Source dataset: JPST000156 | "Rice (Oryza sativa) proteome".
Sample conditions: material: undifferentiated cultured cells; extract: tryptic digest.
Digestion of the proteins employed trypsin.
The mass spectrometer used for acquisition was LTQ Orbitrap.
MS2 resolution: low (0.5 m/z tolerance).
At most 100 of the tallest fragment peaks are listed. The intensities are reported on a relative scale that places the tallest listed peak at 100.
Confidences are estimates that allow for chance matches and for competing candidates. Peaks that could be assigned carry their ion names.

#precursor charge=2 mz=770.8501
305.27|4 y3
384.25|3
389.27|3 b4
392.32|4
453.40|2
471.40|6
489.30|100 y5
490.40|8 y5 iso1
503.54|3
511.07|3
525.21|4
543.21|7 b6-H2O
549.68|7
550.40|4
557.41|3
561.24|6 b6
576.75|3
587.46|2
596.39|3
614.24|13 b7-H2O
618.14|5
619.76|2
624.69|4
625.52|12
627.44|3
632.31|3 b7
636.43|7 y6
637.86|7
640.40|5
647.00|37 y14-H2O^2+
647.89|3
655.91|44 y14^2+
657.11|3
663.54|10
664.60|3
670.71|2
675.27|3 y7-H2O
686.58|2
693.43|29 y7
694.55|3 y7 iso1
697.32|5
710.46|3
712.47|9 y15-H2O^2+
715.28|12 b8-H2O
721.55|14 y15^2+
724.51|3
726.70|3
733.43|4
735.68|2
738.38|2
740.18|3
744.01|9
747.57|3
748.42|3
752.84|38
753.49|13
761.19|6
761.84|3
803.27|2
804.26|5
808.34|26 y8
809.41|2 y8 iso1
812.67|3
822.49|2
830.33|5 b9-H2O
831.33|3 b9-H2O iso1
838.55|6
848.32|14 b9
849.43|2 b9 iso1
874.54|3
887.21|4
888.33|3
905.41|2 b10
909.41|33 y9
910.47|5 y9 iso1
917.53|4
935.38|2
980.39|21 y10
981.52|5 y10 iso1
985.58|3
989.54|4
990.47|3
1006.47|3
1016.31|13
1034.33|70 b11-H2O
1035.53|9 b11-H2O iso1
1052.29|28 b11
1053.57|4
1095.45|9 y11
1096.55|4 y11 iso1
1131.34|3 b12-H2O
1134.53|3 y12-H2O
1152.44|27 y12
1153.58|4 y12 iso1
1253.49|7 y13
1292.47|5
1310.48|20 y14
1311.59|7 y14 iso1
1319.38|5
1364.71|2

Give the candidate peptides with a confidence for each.
VMGTGDATDGFPSTGK
Confidence in the match: 0.99
Close rivals: none found

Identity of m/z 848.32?
m/z 848.32 is due to b9, that is, the first 9 residues (VMGTGDATD), charge 1+.

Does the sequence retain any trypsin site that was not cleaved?
Missed cleavages: none.

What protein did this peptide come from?
Transmembrane 9 superfamily member (Os02g0797700, Q69R01), residues 190 to 205 (shared; other genes: 1).

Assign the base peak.
m/z 489.30: y5, the last 5 residues (PSTGK), charge 1+.